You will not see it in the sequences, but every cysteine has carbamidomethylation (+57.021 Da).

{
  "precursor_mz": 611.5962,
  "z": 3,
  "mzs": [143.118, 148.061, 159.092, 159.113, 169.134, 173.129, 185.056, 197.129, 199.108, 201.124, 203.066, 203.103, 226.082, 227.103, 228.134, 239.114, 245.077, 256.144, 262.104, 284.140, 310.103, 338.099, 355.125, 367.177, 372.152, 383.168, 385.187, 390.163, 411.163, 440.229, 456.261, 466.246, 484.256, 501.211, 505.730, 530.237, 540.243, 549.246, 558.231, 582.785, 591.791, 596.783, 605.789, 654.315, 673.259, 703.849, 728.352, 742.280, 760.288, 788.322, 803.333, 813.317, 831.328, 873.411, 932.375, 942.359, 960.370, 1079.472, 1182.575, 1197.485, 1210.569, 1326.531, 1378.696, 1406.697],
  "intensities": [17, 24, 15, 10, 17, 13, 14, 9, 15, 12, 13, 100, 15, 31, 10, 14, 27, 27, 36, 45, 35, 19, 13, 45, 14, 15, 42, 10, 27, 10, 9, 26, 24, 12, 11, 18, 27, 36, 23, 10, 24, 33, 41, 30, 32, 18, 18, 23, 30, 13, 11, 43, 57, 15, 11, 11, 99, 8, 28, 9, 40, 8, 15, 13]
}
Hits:
#1 GDTHFDSAEPWTVQNE | very high
PTMs: none
Calculated mass: 1831.7649 Da
Explained intensity: 44%
Bonds covered: 9 of 15
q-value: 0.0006
Protein: Matrix metalloproteinase-14 (Mmp14, P53690)
Protein positions: 211-226
Organism: Mus musculus
Precursor neutral mass: 1831.767 Da
Order taken from the database: G1-H4, P10-V13
Fragment ions: [(148.06, "y1"), (159.09, "W immonium"), (245.08, "y2-NH3"), (262.10, "y2"), (367.18, "PWT-H2O internal"), (372.15, "y3-H2O"), (383.17, "a4"), (385.19, "PWT internal"), (390.16, "y3"), (411.16, "b4"), (484.26, "PWTV internal"), (501.21, "DTHF internal"), (530.24, "a5"), (558.23, "b5"), (673.26, "b6"), (742.28, "b7-H2O"), (760.29, "b7"), (803.33, "a8"), (813.32, "b8-H2O"), (831.33, "b8"), (873.41, "y7"), (932.38, "a9"), (942.36, "b9-H2O"), (960.37, "b9"), (1326.53, "b12-H2O")]

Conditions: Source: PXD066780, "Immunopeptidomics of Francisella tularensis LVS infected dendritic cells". Protease digestion: not performed. Spectra from Q Exactive.